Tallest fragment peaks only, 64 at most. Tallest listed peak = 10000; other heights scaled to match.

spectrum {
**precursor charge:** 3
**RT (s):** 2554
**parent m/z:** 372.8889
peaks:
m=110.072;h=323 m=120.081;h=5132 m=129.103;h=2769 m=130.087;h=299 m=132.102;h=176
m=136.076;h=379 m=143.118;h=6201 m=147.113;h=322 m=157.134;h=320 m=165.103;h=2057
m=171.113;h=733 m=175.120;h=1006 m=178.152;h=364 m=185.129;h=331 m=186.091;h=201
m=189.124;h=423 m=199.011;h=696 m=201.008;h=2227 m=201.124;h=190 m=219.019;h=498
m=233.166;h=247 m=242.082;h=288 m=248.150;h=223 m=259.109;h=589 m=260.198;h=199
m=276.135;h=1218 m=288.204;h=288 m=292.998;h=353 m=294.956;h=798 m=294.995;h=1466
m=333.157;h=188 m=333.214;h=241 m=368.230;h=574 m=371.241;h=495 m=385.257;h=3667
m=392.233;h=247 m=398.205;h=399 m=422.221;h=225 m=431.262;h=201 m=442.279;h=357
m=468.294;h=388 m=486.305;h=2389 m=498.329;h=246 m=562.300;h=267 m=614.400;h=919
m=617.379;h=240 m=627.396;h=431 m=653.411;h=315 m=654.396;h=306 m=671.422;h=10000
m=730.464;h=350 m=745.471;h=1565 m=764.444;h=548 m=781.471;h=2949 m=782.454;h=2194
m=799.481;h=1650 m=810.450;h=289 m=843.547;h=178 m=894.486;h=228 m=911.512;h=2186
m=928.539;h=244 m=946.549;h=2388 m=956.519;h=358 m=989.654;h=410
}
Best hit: GLFQGKTPLR (99%)
PTMs: none; Calculated monoisotopic mass: 1115.6451 Da; Error: -0.2 ppm; Share of listed intensity explained: 63%; Bonds covered: 8 of 9; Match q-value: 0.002; Species: Homo sapiens
Identified fragments:
| m/z | ion |
|---|---|
| 120.08 | imm. F |
| 143.12 | a2 |
| 171.11 | b2 |
| 175.12 | y1 |
| 276.14 | int(FQ) |
| 288.20 | y2 |
| 333.16 | int(FQG) |
| 368.23 | y3-17 |
| 385.26 | y3 |
| 468.29 | y4-18 |
| 486.31 | y4 |
| 614.40 | y5 |
| 653.41 | y6-18 |
| 654.40 | y6-17 |
| 671.42 | y6 |
| 781.47 | y7-18 |
| 782.45 | y7-17 |
| 799.48 | y7 |
| 928.54 | y8-18 |
| 946.55 | y8 |

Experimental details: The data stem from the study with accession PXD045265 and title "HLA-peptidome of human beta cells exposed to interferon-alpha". Taxonomy: Homo sapiens. Experimental condition: strain: ECN90 beta-cell line; material: pancreatic beta cells; treatment: interferon-alpha; fraction: even HPLC fractions pool. There was no protease digestion in this experiment. Spectra from Q Exactive HF.